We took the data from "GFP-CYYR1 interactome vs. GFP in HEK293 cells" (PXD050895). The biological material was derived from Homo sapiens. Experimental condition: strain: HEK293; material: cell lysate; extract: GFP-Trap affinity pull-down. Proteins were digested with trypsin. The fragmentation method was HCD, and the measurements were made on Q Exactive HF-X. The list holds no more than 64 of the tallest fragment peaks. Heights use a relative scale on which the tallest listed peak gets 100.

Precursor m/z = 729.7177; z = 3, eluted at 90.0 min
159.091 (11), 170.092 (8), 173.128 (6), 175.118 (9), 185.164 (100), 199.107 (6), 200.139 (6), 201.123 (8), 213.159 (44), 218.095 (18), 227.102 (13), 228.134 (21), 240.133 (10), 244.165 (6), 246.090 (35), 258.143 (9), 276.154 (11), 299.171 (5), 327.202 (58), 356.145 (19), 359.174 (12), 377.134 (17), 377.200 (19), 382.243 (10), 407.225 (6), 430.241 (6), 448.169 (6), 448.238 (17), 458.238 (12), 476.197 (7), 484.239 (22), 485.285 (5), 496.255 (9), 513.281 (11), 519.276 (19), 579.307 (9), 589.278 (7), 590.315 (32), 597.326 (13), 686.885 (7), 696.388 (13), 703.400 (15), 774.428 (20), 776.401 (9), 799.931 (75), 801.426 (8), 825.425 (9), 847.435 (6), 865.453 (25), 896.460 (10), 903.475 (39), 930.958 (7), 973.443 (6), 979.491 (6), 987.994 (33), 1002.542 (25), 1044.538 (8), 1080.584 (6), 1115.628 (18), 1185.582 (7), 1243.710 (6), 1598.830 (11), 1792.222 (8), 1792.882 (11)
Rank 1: VLNMMPEEKLVEALAAATEK, very high
Modified residues: none; Monoisotopic mass: 2186.1327 Da; Share of listed intensity explained: 77%; Cleavages seen: 17 of 19; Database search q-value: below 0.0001; Protein match: Tudor-interacting repair regulator protein (NUDT16L1, Q9BRJ7); Species: Homo sapiens; Measured neutral mass: 2186.131 Da
Peaks accounted for: a2 185.16 | y15++ 799.93 | b3 327.20 | b2 213.16 | y9 903.48 | NM internal 246.09 | y18++ 987.99 | y6 590.32 | y16++ 865.45 | y10 1002.54 | PEEK internal 484.24 | LN internal 228.13 | y8 774.43 | y3 377.20 | PEE internal 356.15 | y5 519.28 | NM-CO internal 218.10 | y11 1115.63 | y4 448.24 | y7 703.40 | PEEKLV internal 696.39 | PEEKL internal 597.33 | PE internal 227.10 | b4 458.24 | LNM internal 359.17 | y2 276.15 | y2-H2O 258.14 | y19++ 1044.54 | b5 589.28 | b10 1185.58 | y13++ 686.89 | y18-NH3++ 979.49 | LN-CO internal 200.14 | y12 1243.71 | PE-CO internal 199.11